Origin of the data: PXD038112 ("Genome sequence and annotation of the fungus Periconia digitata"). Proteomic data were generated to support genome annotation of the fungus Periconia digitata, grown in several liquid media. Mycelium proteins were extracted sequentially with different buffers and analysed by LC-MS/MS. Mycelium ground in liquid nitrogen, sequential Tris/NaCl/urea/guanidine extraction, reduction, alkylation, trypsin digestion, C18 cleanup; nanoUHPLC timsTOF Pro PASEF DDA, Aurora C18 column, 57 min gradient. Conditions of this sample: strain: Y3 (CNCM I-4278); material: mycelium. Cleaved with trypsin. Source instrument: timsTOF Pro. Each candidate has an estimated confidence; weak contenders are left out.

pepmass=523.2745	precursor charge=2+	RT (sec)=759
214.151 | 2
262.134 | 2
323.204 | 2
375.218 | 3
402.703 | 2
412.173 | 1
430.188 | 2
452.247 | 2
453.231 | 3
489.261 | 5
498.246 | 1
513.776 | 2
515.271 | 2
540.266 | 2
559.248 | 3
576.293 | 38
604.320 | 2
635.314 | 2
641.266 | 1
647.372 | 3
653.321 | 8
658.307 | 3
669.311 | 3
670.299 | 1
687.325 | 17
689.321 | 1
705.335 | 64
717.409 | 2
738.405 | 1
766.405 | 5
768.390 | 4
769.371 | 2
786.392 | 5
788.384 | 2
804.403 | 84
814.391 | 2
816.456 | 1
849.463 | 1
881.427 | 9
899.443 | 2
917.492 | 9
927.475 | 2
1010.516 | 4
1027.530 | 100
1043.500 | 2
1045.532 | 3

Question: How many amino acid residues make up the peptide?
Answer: A total of 9 residues.

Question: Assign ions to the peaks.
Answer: 262.13 is y2 +DK; 375.22 is y3 +L; 489.26 is y4 +N; 576.29 is y5 +S; 705.34 is y6 +E; 804.40 is y7 +V; 402.70 is y7++; 917.49 is y8 +I; 899.44 is b8; 687.33 is y6-H2O; 786.39 is y7-H2O; 323.20 is b3-H2O; 452.25 is b4-H2O; 453.23 is b4-NH3; 540.27 is b5-NH3; 653.32 is b6-H2O; 766.41 is b7-H2O; 881.43 is b8-H2O; 214.15 is a2; 430.19 is internal VESN

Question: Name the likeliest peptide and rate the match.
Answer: QIVESNLDK
Chance of being right: 0.99
Alternatives: -